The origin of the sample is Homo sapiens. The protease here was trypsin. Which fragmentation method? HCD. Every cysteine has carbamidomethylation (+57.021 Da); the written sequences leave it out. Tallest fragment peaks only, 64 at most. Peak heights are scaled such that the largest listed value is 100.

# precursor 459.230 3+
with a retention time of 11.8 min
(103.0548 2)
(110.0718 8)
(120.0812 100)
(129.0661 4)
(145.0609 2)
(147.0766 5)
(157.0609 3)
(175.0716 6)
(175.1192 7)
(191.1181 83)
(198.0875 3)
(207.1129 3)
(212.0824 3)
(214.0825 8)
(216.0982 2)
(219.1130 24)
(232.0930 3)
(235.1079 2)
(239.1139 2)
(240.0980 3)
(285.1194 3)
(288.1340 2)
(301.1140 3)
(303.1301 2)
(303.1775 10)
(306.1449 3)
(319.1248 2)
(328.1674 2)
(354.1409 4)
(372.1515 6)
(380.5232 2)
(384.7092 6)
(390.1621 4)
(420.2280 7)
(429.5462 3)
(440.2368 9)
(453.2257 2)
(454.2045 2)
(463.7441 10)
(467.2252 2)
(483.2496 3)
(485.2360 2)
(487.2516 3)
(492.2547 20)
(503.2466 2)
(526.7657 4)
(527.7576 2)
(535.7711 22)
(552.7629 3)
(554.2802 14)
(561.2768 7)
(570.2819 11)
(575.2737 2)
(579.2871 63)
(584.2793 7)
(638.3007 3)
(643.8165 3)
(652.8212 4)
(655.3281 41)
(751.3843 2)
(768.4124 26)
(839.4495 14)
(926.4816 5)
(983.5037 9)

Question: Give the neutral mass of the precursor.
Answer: 1374.668 Da, which is the difference m/z − 1.00728 multiplied by 3.

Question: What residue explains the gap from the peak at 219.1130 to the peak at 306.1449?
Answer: The gap amounts to 87.0319; the matching residue is serine (S) at residue mass 87.0320.

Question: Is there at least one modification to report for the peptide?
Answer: Negative.

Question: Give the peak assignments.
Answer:
y1	175.1192
y2	303.1775
y3	440.2368
y4	554.2802
y5	655.3281
y5++	328.1674
y6	768.4124
y6++	384.7092
y7	839.4495
y7++	420.2280
y8	926.4816
y8++	463.7441
y9	983.5037
y9++	492.2547
y10++	535.7711
y11++	579.2871
y12++	652.8212
b2	219.1130
b3	306.1449
y5-NH3	638.3007
y6-NH3	751.3843
y9-H2O++	483.2496
y10-H2O++	526.7657
y11-H2O++	570.2819
y12-H2O++	643.8165
b3-H2O	288.1340
a2	191.1181
prec-H2O+++	453.2257
internal-SG	145.0609
internal-SS-CO	147.0766
internal-SS-H2O	157.0609
internal-SS	175.0716
internal-TN-H2O	198.0875
internal-FS-CO	207.1129
internal-SSG-H2O	214.0825
internal-TN	216.0982
internal-SSG	232.0930
internal-FS	235.1079
internal-SGSA	303.1301
internal-SSGS	319.1248
imm. H	110.0718
imm. F	120.0812

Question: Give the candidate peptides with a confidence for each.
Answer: AFSSGSALTNHQR (firm)

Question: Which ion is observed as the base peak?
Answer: The peak at m/z 120.0812 is imm. F: the immonium ion of phenylalanine.

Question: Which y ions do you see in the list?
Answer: y1, y2, y3, y4, y5, y6, y7, y8, y9, y10, y11 and y12.

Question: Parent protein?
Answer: Zinc finger protein 383 (ZNF383, Q8NA42), residues 346 to 358.